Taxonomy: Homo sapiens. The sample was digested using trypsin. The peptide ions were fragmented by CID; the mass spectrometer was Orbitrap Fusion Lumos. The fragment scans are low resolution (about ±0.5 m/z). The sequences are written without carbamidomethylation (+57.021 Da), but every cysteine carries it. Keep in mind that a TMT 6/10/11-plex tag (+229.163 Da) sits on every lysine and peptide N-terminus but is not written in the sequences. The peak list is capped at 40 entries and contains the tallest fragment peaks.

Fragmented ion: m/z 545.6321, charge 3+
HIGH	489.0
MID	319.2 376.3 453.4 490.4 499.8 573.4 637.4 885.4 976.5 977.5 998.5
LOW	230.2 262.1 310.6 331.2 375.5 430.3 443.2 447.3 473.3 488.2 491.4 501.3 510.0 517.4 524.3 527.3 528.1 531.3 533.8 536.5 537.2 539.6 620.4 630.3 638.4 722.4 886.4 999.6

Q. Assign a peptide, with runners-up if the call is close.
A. EFTDYLFNK - secure

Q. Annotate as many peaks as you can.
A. 499.8 -> b6^2, 490.4 -> y2, 573.4 -> b7^2, 998.5 -> b6, 637.4 -> y3, 885.4 -> b5, 319.2 -> y3^2, 376.3 -> y1, 620.4 -> y3-NH3, 443.2 -> b5^2, 473.3 -> y2-NH3, 999.6 -> b6+i, 886.4 -> b5+i, 722.4 -> b4, 491.4 -> y2+i, 331.2 -> a1, 638.4 -> y3+i

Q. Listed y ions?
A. y1, y2 and y3.

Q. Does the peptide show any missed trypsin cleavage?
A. None were missed.

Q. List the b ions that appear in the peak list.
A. b4, b5, b6 and b7.

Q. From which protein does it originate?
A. Son of sevenless homolog 1 (SOS1, Q07889), residues 1004 to 1012; it is shared, with other genes numbering 1.